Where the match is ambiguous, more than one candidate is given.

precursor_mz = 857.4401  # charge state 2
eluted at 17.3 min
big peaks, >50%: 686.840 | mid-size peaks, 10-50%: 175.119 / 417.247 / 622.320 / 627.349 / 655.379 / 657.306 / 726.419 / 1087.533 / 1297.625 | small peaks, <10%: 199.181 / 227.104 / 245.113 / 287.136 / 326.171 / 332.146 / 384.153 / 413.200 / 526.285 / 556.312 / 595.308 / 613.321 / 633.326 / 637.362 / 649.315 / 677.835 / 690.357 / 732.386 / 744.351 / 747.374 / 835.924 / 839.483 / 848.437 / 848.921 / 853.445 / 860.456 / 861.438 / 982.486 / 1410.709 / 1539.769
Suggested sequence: LIDERPEEVTDIER
Assignment confidence: 99%
Modifications: none
Chemical formula: C72H120N20O28
Calculated monoisotopic mass: 1712.8581 Da
Mass error: +4.4 ppm
Share of listed intensity explained: 74%
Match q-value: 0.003
Observed mass: 1712.866 Da
Peptide ends: one end was not made by the enzyme
Fragment matches:
  175.12 y1
  417.25 y3
  633.33 y5
  732.39 y6
  861.44 y7
  1087.53 y9
  622.32 y10^2
  686.84 y11^2
  744.35 y12^2
  627.35 b5
  853.45 b7
  982.49 b8
  1297.63 b11
  649.32 b11^2
  1410.71 b12
  1539.77 b13
  287.14 y2-NH3
  613.32 y10-H2O^2
  677.84 y11-H2O^2
  199.18 a2
  848.44 precursor-H2O^2
  848.92 precursor-NH3^2
  227.10 int(PE)

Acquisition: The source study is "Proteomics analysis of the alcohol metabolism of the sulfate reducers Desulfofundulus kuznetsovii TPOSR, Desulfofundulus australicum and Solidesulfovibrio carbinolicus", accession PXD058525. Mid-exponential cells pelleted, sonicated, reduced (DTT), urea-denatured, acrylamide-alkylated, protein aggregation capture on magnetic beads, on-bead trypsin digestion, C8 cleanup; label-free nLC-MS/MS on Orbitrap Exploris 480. The sample: organism: Desulfofundulus kuznetsovii; strain: TPOSR; material: cells; genotype: wild type; treatment: electron donor: lactate (control); dose: 20 mM; time: mid-exponential phase; setting: 55 °C. For digestion, trypsin was used. Setup: Orbitrap Exploris 480, HCD.